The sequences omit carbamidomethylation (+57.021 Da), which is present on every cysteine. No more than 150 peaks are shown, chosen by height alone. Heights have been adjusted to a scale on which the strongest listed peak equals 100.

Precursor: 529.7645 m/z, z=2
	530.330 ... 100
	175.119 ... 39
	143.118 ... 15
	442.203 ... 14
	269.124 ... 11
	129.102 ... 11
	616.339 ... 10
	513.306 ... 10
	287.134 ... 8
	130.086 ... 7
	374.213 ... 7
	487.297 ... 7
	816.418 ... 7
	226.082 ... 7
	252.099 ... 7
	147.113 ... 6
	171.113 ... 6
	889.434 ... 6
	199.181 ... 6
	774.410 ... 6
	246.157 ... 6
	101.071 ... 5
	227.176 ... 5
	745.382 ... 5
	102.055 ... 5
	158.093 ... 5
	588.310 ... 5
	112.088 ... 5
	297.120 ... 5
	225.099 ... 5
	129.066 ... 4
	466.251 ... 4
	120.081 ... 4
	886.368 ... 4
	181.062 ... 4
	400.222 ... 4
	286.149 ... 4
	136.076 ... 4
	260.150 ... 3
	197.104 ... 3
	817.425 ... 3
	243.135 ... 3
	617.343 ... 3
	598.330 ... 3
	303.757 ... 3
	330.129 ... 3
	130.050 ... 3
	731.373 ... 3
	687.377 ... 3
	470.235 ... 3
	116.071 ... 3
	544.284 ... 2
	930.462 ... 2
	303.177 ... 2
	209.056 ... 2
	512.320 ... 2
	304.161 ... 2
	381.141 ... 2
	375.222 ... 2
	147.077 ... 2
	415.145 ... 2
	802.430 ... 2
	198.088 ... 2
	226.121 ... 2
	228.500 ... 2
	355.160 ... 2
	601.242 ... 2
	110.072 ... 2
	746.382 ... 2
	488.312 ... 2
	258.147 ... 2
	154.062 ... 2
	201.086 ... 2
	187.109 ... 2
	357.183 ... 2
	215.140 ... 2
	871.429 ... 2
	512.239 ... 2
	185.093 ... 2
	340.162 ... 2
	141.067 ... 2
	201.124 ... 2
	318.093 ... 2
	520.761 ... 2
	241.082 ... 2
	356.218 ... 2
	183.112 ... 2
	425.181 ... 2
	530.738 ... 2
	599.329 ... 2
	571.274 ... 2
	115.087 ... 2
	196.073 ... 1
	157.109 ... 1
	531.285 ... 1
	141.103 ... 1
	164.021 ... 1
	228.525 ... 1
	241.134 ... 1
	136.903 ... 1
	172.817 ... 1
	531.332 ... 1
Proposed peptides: {"QNAEEIAQR": "99%"}
Elemental formula: C42H71N15O17
Bonds covered: 8 of 8
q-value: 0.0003
Observed mass: 1057.514 Da
Residues the ladder does not order: none
Labelled peaks: 101.071 a1 | 102.055 imm E | 112.088 imm R-NH3 | 157.109 y1-H2O | 158.093 y1-NH3 | 175.119 y1 | 225.099 b2-H2O | 226.082 b2-NH3 | 286.149 a3 | 297.120 b3-NH3 | 303.177 y2 | 330.129 internal AEE | 374.213 y3 | 425.181 b4-H2O | 487.297 y4 | 520.761 precursor-H2O++ | 598.330 y5-H2O | 599.329 y5-H2O M+1 | 616.339 y5 | 617.343 y5 M+1 | 745.382 y6 | 746.382 y6 M+1 | 816.418 y7 | 817.425 y7 M+1 | 930.462 y8

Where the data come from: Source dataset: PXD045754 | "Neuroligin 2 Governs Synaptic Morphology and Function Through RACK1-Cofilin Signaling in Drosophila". The analysed material came from Drosophila melanogaster. Recorded for this sample: extract: affinity pull-down. The proteins had been digested by trypsin. Instrument: Q Exactive; fragmentation: HCD.